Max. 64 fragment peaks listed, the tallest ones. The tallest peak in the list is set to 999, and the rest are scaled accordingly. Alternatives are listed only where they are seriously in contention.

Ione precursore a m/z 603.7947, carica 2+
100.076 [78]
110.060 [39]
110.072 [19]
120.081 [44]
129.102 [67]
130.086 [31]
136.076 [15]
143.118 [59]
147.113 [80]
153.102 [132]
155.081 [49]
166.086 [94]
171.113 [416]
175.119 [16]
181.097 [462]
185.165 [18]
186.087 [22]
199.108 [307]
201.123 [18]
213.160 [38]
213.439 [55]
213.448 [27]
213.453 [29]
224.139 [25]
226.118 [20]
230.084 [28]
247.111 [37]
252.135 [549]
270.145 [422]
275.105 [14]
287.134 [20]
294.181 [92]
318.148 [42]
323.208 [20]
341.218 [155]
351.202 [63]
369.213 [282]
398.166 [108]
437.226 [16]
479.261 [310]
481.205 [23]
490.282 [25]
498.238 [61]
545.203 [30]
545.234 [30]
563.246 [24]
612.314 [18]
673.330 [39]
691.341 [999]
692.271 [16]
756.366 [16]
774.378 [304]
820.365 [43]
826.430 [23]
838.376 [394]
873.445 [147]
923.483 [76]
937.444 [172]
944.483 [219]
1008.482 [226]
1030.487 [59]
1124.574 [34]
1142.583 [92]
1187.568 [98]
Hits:
1. [+26.0157]-ATAVM[+15.9949]PDGQFK	85%
Modified residues: an acetaldehyde adduct on the N-terminus and oxidation on M5
Monoisotopic mass: 1205.5751 Da
Intensity explained: 82%
Backbone bonds with an ion: 7 of 10
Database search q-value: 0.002
Residues whose order the peaks leave open: A1-T2, P6-D7, G8-Q9
Peak identities:
  120.08 Imm-F
  129.10 y1-H2O
  130.09 y1-NH3
  147.11 y1
  171.11 a2
  181.10 b2-H2O
  186.09 GQ internal
  199.11 b2
  247.11 VM[+15.9949] internal
  252.14 b3-H2O
  270.15 b3
  294.18 y2
  318.15 AVM[+15.9949] internal
  341.22 a4
  351.20 b4-H2O
  369.21 b4
  398.17 PDGQ internal
  479.26 y4
  498.24 b5-H2O
  545.23 PDGQF internal
  673.33 y6-H2O
  691.34 y6
  774.38 y7-CH4SO
  820.37 y7-H2O
  838.38 y7
  873.45 y8-CH4SO
  937.44 y8
  944.48 y9-CH4SO
  1008.48 y9

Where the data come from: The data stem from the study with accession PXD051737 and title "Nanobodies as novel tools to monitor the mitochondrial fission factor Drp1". Taxonomy: Homo sapiens. The sample: strain: U2OS; material: cell lysate pull-down (bound fraction); extract: nanotrap immunoprecipitation. Digestion was done with trypsin. The measurements were made on Q Exactive HF. Note that fragments of known charge are reported as if singly charged.